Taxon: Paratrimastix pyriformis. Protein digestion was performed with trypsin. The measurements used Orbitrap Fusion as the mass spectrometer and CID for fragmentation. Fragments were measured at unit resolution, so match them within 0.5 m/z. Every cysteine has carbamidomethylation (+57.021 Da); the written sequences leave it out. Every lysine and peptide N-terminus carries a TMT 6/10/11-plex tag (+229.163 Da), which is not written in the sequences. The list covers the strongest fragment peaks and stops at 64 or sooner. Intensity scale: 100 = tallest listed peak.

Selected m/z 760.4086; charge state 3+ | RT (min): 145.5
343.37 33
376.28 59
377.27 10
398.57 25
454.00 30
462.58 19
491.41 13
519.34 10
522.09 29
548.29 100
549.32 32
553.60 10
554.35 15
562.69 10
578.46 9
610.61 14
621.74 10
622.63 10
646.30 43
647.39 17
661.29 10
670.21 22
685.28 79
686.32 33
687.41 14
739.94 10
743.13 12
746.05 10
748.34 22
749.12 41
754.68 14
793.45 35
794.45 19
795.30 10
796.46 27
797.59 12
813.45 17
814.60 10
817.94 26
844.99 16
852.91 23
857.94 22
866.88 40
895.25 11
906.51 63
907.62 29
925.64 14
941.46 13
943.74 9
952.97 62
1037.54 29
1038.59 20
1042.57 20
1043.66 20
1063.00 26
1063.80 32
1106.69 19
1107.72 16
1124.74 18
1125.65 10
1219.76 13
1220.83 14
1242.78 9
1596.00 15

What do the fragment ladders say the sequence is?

For precursor m/z 760.4086 and charge 3+: neutral mass 2278.204 Da.

y series, C-terminal residue first, counted from water plus a proton (19.018):
y1 376.28: +357.26 = K(+229.16)
y2 491.41: +115.13 = D
y3 548.29: +56.88 = G
y4 685.28: +136.99 = H
y5 813.45: +128.17 = Q
y6 941.46: +128.01 = Q
y7 1042.57: +101.11 = T
y9 1242.78: +200.21 = a gap consistent with A + E, or L/I + S, or T + V
Remainder from the last y ion to MH+: 1036.43 = residues left unassigned

In the b series, reading runs from the N-terminus and begins at a proton (1.007):
b ion 646.30: +645.29 = residues left unassigned
b ion 793.45: +147.15 = F
b ion 906.51: +113.06 = L/I
b ion 1037.54: +131.03 = M

These singly charged ions give only part of the sequence: {645.29}FLM{200.21}TQQHGDK. Leu and Ile weigh the same, so both are written L.

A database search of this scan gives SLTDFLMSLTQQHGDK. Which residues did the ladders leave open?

645.29 = [TMT6plex]-SLTD (calculated 645.354)
200.21 = SL (calculated 200.116)
The peptide's calculated mass is 2278.203 Da.

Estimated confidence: 99%
Labelled peaks: y1 376.28; y2 491.41; y3 548.29; y4 685.28; y4^2 343.37; y5 813.45; y6 941.46; y7 1042.57; y8^2 578.46; y9 1242.78; y9^2 621.74; y14^2 925.64; b4 646.30; b5 793.45; b6 906.51; b6^2 454.00; b7 1037.54; b8^2 562.69; b13^2 866.88; b14^2 895.25; b15^2 952.97; b13-17^2 or b13-18^2 857.94; parent-18^3 754.68; y1+i 377.27; y3+i 549.32; b4+i 647.39; y4+i 686.32; b5+i 794.45; y5+i 814.60; b6+i 907.62; b7+i 1038.59